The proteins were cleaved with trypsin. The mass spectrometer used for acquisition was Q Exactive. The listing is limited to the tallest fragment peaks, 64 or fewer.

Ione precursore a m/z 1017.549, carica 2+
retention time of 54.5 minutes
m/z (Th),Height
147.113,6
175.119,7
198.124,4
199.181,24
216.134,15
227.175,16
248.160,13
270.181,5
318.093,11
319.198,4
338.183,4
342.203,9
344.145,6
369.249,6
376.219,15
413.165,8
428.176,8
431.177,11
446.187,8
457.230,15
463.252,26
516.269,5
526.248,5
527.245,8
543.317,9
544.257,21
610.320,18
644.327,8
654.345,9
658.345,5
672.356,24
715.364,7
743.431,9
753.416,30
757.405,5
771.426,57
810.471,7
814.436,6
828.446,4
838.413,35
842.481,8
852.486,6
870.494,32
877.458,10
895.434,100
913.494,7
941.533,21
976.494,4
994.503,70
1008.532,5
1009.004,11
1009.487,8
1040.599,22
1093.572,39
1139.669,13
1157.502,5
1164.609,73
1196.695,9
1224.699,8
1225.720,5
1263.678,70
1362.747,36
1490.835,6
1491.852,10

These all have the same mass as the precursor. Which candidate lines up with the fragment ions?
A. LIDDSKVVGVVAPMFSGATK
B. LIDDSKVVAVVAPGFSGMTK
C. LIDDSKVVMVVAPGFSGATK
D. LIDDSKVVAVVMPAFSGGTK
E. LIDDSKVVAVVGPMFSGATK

Which one? E, LIDDSKVVAVVGPMFSGATK. b and y ions that find a matching peak: 20 for A, 20 for B, 17 for C, 19 for D and 25 for E.

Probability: 99%
Peaks accounted for:
147.11  y1
198.12  int. SK-H2O
199.18  a2
216.13  int. SK
227.18  b2
248.16  y2
270.18  int. VVA
318.09  int. DDS
319.20  y3
342.20  b3
344.15  int. IDD
369.25  int. VVAV
376.22  y4
431.18  int. IDDS
446.19  int. DDSK
457.23  b4
463.25  y5
516.27  a5
526.25  b5-H2O
544.26  b5
610.32  y6
654.35  b6-H2O
672.36  b6
743.43  a7
753.42  b7-H2O
771.43  b7
838.41  y8
852.49  b8-H2O
870.49  b8
895.43  y9
941.53  b9
976.49  y10-H2O
994.50  y10
1040.60  b10
1093.57  y11
1139.67  b11
1164.61  y12
1196.70  b12
1263.68  y13
1362.75  y14
1490.84  y15